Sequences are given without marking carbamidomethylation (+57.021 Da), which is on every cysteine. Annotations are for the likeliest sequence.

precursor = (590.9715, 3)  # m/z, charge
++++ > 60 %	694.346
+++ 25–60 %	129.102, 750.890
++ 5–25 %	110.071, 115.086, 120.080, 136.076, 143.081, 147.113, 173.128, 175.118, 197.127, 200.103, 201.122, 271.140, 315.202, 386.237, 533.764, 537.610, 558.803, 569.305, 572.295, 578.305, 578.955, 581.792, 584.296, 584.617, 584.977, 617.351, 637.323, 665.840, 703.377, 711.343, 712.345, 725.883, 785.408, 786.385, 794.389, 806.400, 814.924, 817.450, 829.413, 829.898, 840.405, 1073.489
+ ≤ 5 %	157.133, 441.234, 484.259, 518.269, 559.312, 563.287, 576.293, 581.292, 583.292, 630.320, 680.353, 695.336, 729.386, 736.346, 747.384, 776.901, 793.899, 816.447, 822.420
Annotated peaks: 694.346 is y14++ | 750.890 is y15++ | 129.102 is y1-H2O | 271.140 is b3 | 665.840 is y13++ | 147.113 is y1 | 584.977 is parent-H2O+++ | 315.202 is y3 | 806.400 is y16-NH3++ | 143.081 is b2 | 814.924 is y16++ | 637.323 is y12++ | 115.086 is a2 | 201.122 is y2-NH3 | 386.237 is y4 | 200.103 is int AQ
Rank 1: AAQLGGGCGWRTAVAPAK - probable, 90%
Error: -3.9 ppm | Bonds covered: 8 of 17

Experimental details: Sample conditions: run type: standard. Ions fragmented via HCD. Sample: chemically synthesised peptides.